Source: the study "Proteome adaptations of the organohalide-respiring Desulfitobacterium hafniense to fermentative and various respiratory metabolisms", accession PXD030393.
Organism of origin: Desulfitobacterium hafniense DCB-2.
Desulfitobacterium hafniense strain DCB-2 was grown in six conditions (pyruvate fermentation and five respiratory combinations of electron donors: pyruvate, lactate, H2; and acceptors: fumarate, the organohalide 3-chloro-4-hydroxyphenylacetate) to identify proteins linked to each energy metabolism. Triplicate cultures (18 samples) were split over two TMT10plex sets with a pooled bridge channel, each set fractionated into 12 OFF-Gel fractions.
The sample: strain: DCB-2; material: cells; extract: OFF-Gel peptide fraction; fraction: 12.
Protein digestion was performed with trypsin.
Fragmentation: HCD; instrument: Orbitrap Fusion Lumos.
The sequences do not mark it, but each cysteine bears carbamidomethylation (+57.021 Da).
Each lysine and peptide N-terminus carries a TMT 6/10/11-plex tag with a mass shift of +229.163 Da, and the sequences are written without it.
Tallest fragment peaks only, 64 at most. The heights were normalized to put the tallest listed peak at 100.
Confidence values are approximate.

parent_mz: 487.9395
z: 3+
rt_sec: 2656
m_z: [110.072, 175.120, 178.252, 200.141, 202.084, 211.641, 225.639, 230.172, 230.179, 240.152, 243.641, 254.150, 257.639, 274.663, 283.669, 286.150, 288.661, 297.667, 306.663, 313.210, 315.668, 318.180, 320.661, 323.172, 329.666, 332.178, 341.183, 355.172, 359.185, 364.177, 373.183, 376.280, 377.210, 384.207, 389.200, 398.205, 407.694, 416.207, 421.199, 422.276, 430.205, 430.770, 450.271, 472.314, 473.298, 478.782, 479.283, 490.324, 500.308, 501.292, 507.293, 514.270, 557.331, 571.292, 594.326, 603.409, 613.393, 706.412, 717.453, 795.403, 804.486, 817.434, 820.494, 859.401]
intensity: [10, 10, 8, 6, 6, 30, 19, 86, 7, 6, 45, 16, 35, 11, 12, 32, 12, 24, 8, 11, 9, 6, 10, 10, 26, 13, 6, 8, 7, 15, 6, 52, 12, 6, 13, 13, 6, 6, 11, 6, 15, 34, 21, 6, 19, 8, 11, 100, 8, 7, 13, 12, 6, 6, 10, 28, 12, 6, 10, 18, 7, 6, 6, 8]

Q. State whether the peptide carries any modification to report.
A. Yes. To be listed: oxidation on M1.

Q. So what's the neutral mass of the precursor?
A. The calculation (m/z − 1.00728) × 3 returns 1460.797 Da.

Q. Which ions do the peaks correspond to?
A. 376.280 (y1 +K), 490.324 (y2 +N), 603.409 (y3 +L), 717.453 (y4 +N), 804.486 (y5 +S), 377.210 (b1 +M(ox)), 514.270 (b2 +H), 257.639 (b2 2+), 571.292 (b3 +G), 286.150 (b3 2+), 329.666 (b4 2+ +S), 373.183 (b5 2+ +S), 859.401 (b6 +N), 430.205 (b6 2+), 472.314 (y2-H2O), 473.298 (y2-NH3), 450.271 (b2-CH4SO), 507.293 (b3-CH4SO), 594.326 (b4-CH4SO), 320.661 (b4-H2O 2+), 364.177 (b5-H2O 2+), 795.403 (b6-CH4SO), 421.199 (b6-H2O 2+), 202.084 (internal SN), 110.072 (imm H), 230.172 (tag ion)

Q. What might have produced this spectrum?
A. M(ox)HGSSNLNK
Conf.: firm

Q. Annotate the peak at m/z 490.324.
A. m/z 490.324 = y2; the last 2 residues (NK), charge 1+.